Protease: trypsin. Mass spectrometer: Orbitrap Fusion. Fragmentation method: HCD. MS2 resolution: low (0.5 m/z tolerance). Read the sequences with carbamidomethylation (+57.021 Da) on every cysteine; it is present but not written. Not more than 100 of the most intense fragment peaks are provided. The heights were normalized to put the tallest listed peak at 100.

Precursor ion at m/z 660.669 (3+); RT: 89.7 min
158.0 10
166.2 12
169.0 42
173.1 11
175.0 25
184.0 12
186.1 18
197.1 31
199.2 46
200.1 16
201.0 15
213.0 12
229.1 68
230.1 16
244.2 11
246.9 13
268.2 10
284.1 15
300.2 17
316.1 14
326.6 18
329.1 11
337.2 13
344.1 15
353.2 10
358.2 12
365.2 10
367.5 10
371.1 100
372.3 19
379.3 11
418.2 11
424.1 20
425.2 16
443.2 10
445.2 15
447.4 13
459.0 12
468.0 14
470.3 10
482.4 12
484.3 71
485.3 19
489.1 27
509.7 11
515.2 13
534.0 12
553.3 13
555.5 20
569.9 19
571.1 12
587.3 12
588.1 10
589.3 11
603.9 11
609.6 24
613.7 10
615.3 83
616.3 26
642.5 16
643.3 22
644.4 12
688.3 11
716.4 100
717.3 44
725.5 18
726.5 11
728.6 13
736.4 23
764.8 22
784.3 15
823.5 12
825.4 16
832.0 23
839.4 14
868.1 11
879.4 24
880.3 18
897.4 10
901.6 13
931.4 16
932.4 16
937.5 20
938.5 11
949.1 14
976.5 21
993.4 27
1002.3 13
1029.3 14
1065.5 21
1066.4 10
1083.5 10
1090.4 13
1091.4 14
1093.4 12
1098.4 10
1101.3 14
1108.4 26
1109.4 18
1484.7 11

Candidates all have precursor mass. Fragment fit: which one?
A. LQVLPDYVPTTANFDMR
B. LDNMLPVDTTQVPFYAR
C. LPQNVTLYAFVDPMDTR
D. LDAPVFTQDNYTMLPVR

Choice D, LDAPVFTQDNYTMLPVR. b and y ion matches: 1 for A, 4 for B, 3 for C and 14 for D.

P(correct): 99%
Matched peaks: 716.4 [y6] | 371.1 [y3] | 615.3 [y5] | 484.3 [y4] | 229.1 [b2] | 199.2 [b4++] | 717.3 [y6 isotope] | 993.4 [y8] | 1108.4 [y9] | 616.3 [y5 isotope] | 175.0 [y1] | 879.4 [y7] | 643.3 [b6] | 372.3 [y3 isotope] | 485.3 [y4 isotope] | 1109.4 [y9 isotope] | 300.2 [b3] | 644.4 [b6 isotope] | 1484.7 [y12] | 353.2 [y3-H2O] | 1083.5 [b10-H2O] | 158.0 [y1-NH3]